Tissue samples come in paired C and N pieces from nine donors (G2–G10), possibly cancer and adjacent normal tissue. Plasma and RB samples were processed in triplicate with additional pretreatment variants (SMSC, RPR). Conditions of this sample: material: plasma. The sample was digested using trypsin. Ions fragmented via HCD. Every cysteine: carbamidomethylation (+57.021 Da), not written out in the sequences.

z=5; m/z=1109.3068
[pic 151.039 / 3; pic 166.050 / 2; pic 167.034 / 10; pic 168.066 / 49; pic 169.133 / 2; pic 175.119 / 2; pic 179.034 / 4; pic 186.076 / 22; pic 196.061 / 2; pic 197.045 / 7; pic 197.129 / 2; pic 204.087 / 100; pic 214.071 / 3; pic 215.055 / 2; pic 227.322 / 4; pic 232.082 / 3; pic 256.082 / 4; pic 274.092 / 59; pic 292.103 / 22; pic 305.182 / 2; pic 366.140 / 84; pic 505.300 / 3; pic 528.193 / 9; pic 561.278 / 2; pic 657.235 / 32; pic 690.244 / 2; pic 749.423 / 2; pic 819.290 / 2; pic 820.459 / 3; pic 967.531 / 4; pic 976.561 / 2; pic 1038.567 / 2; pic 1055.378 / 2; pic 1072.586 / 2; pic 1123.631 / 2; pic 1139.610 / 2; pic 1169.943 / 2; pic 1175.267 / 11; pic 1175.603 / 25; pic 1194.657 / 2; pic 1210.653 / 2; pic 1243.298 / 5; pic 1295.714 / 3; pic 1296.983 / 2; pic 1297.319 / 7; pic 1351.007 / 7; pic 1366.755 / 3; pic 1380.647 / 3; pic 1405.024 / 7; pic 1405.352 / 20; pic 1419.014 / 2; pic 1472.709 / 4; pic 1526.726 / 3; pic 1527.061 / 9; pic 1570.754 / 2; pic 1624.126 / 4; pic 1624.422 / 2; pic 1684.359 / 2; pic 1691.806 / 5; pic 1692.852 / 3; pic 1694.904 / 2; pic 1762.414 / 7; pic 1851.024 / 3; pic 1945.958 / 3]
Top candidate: not identified
Neutral mass: 5541.498 Da